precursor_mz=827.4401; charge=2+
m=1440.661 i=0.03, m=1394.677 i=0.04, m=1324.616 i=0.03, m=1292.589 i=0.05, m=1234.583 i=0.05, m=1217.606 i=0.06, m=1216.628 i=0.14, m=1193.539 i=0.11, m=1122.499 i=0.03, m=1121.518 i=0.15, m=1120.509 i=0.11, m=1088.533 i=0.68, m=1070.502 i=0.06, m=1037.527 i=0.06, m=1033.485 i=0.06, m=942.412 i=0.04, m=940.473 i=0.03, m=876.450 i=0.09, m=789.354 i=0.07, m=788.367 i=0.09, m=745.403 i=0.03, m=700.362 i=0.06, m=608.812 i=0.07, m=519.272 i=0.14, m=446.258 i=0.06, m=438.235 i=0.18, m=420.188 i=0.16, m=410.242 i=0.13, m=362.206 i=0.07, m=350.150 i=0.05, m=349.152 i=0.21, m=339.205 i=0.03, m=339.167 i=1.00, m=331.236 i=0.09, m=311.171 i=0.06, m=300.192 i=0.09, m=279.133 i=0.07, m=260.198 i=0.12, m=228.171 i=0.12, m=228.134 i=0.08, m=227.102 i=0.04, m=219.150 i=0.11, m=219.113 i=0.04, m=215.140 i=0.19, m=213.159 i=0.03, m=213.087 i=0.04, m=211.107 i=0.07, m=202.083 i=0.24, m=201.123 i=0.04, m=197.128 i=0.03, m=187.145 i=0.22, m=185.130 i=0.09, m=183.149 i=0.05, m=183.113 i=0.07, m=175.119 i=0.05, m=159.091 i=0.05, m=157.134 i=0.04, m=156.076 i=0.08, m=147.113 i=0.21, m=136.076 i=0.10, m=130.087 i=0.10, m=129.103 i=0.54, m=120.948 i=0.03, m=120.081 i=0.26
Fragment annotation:
y(1)-H2O 129.103
y(1)-NH3 130.087
y(1) 147.113
int. AL-CO 157.134
a(2) 183.113
int. AL 185.130
b(2) 211.107
int. PD 213.087
int. VQ 228.134
int. VK 228.171
y(2) 260.198
a(3) 311.171
y(3) 331.236
b(3) 339.167
a(4) 410.242
b(4) 438.235
y(4) 446.258
y(11)^2 608.812
y(7) 745.403
y(8) 876.450
y(10) 1088.533
y(11) 1216.628
b(13) 1394.677
Sequence: (pyro)-QVQVKPDMGLEDALK
Probability: 0.99
Also possible: none found
Chemical formula: C72H120N18O24S
Calculated mass: 1652.8444 Da
Precursor error: +12.9 ppm
Intensity explained: 54%
Bond coverage: 10 of 14
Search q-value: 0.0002
Taxon: Nematostella vectensis

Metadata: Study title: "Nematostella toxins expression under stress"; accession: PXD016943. Taxon: Nematostella vectensis. Cleaved with trypsin. Spectra from Q Exactive, fragmentation method HCD.